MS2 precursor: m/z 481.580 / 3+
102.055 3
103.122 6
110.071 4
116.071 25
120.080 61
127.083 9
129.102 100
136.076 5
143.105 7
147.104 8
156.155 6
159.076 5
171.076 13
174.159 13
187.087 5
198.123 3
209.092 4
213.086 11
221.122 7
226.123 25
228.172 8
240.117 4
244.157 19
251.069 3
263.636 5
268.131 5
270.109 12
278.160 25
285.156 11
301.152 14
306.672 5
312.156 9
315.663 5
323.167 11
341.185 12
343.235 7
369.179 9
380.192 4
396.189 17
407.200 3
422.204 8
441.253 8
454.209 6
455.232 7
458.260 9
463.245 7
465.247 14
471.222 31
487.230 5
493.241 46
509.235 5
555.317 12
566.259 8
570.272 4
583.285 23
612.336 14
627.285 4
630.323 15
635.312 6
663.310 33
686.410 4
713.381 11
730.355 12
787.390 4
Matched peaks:
- y1, 116.071
- immonium F, 120.080
- int TG, 159.076
- int PD, 213.086
- y4-NH3^2, 221.122
- b2-H2O, 226.123
- int VK, 228.172
- b5^2, 263.636
- int GPD, 270.109
- y5^2, 278.160
- y6^2, 306.672
- int PDV, 312.156
- b3-H2O, 323.167
- b3, 341.185
- y3, 343.235
- int GPDV, 369.179
- b8-H2O^2, 407.200
- b4, 455.232
- y4, 458.260
- int PNAGF, 487.230
- b10^2, 493.241
- b5-NH3, 509.235
- y5, 555.317
- b6-NH3, 566.259
- b6, 583.285
- y6, 612.336
- y7, 713.381
- b7, 730.355
Likeliest peptide: DKPNAGFTGPDVKP (confident, 99%)
Modified residues: none | Elemental formula: C64H99N17O21 | Theoretical neutral mass: 1441.7201 Da | Share of listed intensity explained: 49% | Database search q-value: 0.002 | Residues the ladder does not order: D1-P3, V12-K13

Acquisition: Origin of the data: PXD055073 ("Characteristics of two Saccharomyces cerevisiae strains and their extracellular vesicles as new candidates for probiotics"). Derived from Saccharomyces cerevisiae. Experimental condition: material: extracellular vesicles. Enzyme: trypsin. Analysis was carried out on Q Exactive.